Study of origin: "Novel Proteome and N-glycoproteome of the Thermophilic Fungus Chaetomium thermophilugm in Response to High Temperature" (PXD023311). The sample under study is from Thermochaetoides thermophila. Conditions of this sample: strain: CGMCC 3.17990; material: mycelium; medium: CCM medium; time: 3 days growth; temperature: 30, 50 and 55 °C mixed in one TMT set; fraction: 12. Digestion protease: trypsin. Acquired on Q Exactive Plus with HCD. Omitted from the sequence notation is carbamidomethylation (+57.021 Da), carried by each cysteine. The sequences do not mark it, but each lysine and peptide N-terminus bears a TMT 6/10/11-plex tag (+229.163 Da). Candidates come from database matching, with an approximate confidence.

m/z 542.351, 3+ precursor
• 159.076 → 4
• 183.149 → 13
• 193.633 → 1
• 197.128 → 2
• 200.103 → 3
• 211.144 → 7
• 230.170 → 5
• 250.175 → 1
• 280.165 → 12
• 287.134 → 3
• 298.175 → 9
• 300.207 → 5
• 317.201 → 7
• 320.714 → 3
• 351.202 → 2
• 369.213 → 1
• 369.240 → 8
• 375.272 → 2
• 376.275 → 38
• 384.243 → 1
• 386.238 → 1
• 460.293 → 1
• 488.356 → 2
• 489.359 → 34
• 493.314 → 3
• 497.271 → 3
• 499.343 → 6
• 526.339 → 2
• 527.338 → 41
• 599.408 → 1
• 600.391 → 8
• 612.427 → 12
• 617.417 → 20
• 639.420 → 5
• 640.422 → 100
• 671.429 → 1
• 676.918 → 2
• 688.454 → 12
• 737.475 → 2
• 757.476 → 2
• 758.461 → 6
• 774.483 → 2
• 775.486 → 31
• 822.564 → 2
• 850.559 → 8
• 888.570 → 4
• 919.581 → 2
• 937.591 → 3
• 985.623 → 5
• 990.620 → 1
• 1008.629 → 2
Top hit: SPIIPISAQLK
P(correct): 99%
Modified residues: only the fixed ones; Molecular formula: C70[13C]8H135N15[15N]2O19; Share of listed intensity explained: 91%; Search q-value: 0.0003; Protein: Eukaryotic translation initiation factor 2 subunit gamma (CTHT_0054370, G0SBQ1); Location: 264-274; Measured neutral mass: 1624.031 Da
Explained peaks:
m/z 159.076: int SA
m/z 183.149: int PI-CO
m/z 200.103: int AQ
m/z 211.144: int PI
m/z 230.170: whole tag
m/z 280.165: int PIS-H2O
m/z 287.134: int SAQ
m/z 298.175: int PIS
m/z 317.201: b1+
m/z 369.213: int PISA
m/z 376.275: y1+
m/z 489.359: y2+
m/z 493.314: y7++
m/z 497.271: int PISAQ
m/z 499.343: a3+
m/z 527.338: b3+
m/z 599.408: y3-H2O+
m/z 600.391: y3-NH3+
m/z 612.427: a4+
m/z 617.417: y3+
m/z 640.422: b4+
m/z 671.429: y4-NH3+
m/z 688.454: y4+
m/z 737.475: b5+
m/z 757.476: y5-H2O+
m/z 758.461: y5-NH3+
m/z 775.486: y5+
m/z 822.564: a6+
m/z 850.559: b6+
m/z 888.570: y6+
m/z 919.581: b7-H2O+
m/z 937.591: b7+
m/z 985.623: y7+
m/z 990.620: b8-H2O+
m/z 1008.629: b8+